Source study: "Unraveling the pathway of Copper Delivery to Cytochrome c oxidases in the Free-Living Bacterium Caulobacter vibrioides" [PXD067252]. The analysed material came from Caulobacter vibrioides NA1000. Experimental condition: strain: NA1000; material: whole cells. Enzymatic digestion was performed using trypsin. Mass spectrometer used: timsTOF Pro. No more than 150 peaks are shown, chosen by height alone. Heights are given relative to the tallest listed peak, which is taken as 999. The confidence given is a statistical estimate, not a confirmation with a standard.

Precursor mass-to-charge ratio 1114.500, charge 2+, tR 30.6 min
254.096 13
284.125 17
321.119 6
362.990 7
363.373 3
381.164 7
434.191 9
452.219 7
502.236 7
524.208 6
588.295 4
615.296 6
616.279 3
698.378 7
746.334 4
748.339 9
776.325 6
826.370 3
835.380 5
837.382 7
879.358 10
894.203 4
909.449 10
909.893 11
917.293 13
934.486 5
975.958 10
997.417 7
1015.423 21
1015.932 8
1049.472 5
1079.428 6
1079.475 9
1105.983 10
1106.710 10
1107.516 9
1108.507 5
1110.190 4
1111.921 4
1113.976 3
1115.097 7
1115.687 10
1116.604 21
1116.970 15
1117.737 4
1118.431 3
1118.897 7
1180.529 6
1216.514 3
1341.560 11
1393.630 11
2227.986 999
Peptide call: AKHDYMQTFGVDSNADIC[+57.0215]R
Conf.: 60%
Alternatives: other, 40%
Precursor neutral mass: 2226.985 Da
Marked peaks: 452.219 (b4), 615.296 (b5), 616.279 (y5-H2O), 746.334 (b6), 748.339 (y6), 835.380 (y7), 1049.472 (y9), 1105.983 (precursor-NH3++), 1393.630 (b12), 2227.986 (precursor)